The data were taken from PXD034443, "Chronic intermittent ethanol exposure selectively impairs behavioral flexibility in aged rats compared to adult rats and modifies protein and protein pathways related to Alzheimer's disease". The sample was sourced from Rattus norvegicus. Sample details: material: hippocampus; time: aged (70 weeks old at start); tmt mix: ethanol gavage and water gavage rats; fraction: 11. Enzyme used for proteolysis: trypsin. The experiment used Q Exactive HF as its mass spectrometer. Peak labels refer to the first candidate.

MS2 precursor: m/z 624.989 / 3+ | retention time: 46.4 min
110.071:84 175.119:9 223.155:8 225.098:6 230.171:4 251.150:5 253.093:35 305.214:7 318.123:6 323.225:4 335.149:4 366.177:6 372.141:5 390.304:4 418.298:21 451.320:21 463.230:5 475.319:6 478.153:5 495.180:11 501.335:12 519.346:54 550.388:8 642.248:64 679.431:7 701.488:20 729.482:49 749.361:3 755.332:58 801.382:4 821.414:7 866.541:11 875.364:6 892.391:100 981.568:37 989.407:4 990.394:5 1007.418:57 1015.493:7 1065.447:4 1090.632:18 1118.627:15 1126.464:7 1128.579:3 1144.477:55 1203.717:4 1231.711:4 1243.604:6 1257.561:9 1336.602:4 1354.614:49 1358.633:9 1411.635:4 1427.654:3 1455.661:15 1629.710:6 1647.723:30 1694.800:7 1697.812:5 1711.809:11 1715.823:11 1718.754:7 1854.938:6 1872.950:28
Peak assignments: [(892.391, "y6"), (110.071, "imm H"), (642.248, "y4"), (755.332, "y5"), (1007.418, "y7"), (1144.477, "y8"), (519.346, "b2"), (1354.614, "y10"), (729.482, "b4"), (981.568, "b6"), (253.093, "internal-HD"), (1872.950, "parent"), (418.298, "b1"), (701.488, "a4"), (1090.632, "a7"), (1118.627, "b7"), (1455.661, "y11"), (501.335, "b2-H2O"), (495.180, "y3"), (866.541, "b5"), (1257.561, "y9"), (175.119, "y1"), (223.155, "internal-IH-CO"), (1126.464, "y8-H2O"), (305.214, "intact tag"), (225.098, "internal-HD-CO"), (318.123, "y2-NH3"), (875.364, "y6-NH3"), (366.177, "internal-IHD"), (463.230, "internal-PIHD"), (251.150, "internal-IH"), (990.394, "y7-NH3"), (478.153, "y3-NH3"), (390.304, "a1"), (1231.711, "b8"), (1203.717, "a8"), (335.149, "y2"), (989.407, "y7-H2O"), (1336.602, "y10-H2O")]
Peptide: [+304.2071]-LTPIHDHIFC[+57.0215]C[+57.0215]R
Conf.: confident
Formula: C76[13C]7H130N22[15N]2O21S2
Share of listed intensity explained: 83%
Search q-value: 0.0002
Observed mass: 1871.945 Da
Residues whose order the peaks leave open: none